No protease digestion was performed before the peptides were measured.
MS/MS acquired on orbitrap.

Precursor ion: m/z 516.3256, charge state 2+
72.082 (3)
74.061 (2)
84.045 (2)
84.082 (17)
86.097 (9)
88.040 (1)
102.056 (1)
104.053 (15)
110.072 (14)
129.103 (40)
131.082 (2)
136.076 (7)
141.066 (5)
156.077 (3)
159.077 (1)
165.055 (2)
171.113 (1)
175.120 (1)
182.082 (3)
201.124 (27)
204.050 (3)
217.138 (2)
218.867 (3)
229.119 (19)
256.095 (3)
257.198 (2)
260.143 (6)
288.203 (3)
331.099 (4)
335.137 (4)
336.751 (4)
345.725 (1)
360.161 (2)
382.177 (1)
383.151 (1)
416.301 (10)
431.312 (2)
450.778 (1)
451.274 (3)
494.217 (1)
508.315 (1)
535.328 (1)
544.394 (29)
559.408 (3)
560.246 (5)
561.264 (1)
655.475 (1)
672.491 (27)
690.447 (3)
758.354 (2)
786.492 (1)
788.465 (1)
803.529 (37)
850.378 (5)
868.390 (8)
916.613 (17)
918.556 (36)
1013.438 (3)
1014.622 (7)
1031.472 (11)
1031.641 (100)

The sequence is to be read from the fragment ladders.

Given a precursor m/z of 516.3256 and a charge of 2+, the neutral mass equals 1030.637 Da.

The y ions, taken from the C-terminus, build up from water plus a proton (19.018):
y2 288.203: +269.185 = a gap that could be L/I + R
y3 416.301: +128.098 = K
y4 544.394: +128.093 = K
y5 672.491: +128.097 = K
y6 803.529: +131.038 = M
y7 916.613: +113.084 = L/I
From the last y ion to the intact peptide (MH+): 115.03 = D

For the b series, read from the N-terminus and start from a proton (1.007):
b2 229.119: +228.112 = a gap that could be D + L/I, or E + V, or M + P
b3 360.161: +131.042 = M

That gives DLMKKK[269.185 Da]; these steps do not settle the rest. Any L could be I.

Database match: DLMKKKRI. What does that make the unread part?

269.185 Da is RI, whose residues add up to 269.185.
The peptide's calculated mass is 1030.632 Da.

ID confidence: almost certain, 99%
Assigned peaks: y2 at 288.203; y3 at 416.301; y4 at 544.394; y5 at 672.491; y5 2+ at 336.751; y6 at 803.529; y7 at 916.613; b2 at 229.119; b3 at 360.161; b7 2+ at 450.778; a1 at 88.040; a2 at 201.124; precursor at 1031.641; imm(K-NH3) at 84.082; imm(L/I) at 86.097; imm(M) at 104.053